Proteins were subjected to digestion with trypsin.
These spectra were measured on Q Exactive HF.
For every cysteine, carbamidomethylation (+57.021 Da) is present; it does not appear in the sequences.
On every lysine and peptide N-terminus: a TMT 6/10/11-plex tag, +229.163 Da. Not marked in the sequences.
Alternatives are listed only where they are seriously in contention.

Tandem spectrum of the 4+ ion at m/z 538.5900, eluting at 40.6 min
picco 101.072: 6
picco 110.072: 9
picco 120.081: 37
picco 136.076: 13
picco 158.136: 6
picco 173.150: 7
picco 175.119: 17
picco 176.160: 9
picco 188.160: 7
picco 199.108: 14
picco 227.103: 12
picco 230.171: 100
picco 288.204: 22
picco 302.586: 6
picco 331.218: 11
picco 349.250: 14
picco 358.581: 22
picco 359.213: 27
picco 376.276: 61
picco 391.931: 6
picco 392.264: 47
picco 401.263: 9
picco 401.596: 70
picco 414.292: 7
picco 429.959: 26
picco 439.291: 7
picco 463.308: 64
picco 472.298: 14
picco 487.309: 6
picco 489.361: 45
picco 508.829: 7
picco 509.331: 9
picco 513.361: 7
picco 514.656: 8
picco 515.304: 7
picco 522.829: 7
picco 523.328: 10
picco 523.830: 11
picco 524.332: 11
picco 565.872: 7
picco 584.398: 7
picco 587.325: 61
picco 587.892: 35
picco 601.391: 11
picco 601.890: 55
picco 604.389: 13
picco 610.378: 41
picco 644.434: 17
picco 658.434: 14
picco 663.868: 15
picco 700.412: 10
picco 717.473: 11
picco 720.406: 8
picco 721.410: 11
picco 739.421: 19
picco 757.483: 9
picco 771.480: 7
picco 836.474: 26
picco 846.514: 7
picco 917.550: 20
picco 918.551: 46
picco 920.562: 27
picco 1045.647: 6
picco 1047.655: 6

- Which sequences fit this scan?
  KKEEIPEFSK
Confidence: confident, 99%
Next best: none

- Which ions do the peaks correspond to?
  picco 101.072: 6 [unknown]
picco 110.072: 9 [unknown]
picco 120.081: 37 [immonium F]
picco 136.076: 13 [unknown]
picco 158.136: 6 [unknown]
picco 173.150: 7 [unknown]
picco 175.119: 17 [unknown]
picco 176.160: 9 [unknown]
picco 188.160: 7 [unknown]
picco 199.108: 14 [unknown]
picco 227.103: 12 [unknown]
picco 230.171: 100 [whole tag]
picco 288.204: 22 [unknown]
picco 302.586: 6 [unknown]
picco 331.218: 11 [unknown]
picco 349.250: 14 [unknown]
picco 358.581: 22 [b3^3]
picco 359.213: 27 [unknown]
picco 376.276: 61 [y1]
picco 391.931: 6 [unknown]
picco 392.264: 47 [unknown]
picco 401.263: 9 [unknown]
picco 401.596: 70 [b4^3]
picco 414.292: 7 [unknown]
picco 429.959: 26 [unknown]
picco 439.291: 7 [b5^3]
picco 463.308: 64 [y2]
picco 472.298: 14 [unknown]
picco 487.309: 6 [unknown]
picco 489.361: 45 [unknown]
picco 508.829: 7 [unknown]
picco 509.331: 9 [unknown]
picco 513.361: 7 [unknown]
picco 514.656: 8 [b7^3]
picco 515.304: 7 [unknown]
picco 522.829: 7 [unknown]
picco 523.328: 10 [unknown]
picco 523.830: 11 [unknown]
picco 524.332: 11 [unknown]
picco 565.872: 7 [unknown]
picco 584.398: 7 [unknown]
picco 587.325: 61 [unknown]
picco 587.892: 35 [unknown]
picco 601.391: 11 [unknown]
picco 601.890: 55 [b4^2]
picco 604.389: 13 [unknown]
picco 610.378: 41 [y3]
picco 644.434: 17 [unknown]
picco 658.434: 14 [b5^2]
picco 663.868: 15 [unknown]
picco 700.412: 10 [unknown]
picco 717.473: 11 [unknown]
picco 720.406: 8 [unknown]
picco 721.410: 11 [y4-H2O]
picco 739.421: 19 [y4]
picco 757.483: 9 [unknown]
picco 771.480: 7 [b7^2]
picco 836.474: 26 [y5]
picco 846.514: 7 [unknown]
picco 917.550: 20 [unknown]
picco 918.551: 46 [unknown]
picco 920.562: 27 [unknown]
picco 1045.647: 6 [unknown]
picco 1047.655: 6 [unknown]

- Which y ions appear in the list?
  y1, y2, y3, y4 and y5.

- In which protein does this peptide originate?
  NADPH--cytochrome P450 reductase (Por, P37040), residues 47 to 56.